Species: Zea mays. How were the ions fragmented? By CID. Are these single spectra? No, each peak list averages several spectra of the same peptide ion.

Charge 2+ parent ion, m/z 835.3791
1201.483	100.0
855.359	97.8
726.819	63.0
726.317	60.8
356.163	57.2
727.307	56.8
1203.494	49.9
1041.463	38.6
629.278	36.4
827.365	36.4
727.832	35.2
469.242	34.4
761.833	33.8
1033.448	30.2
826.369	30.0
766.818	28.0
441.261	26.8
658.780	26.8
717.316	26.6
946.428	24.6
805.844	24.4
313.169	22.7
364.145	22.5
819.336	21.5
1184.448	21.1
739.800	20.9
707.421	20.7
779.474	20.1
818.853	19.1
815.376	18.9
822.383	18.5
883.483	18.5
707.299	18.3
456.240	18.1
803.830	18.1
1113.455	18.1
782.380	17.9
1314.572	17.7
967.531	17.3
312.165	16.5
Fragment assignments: y7 = 855.359 | y9 = 1041.463 | y10 = 1201.483 | y11 = 1314.572 | y12^2 = 726.317 | y13^2 = 761.833 | b3 = 356.163 | b4 = 469.242 | b5 = 629.278 | b7 = 815.376 | b8 = 946.428 | b9 = 1033.448 | y6-NH3 = 707.299 | y10-NH3 = 1184.448 | y12-H2O^2 = 717.316 | b11-H2O = 1203.494 | a4 = 441.261 | precursor-H2O^2 = 826.369 | y12^2+i = 726.819
Call: FAHLC[+57.0215]SVMSGMHHR
Reliability: high, 99%
Modifications: carbamidomethylation on C5
Elemental formula: C70H108N24O18S3
Calculated mass: 1668.7436 Da
Explained intensity: 61%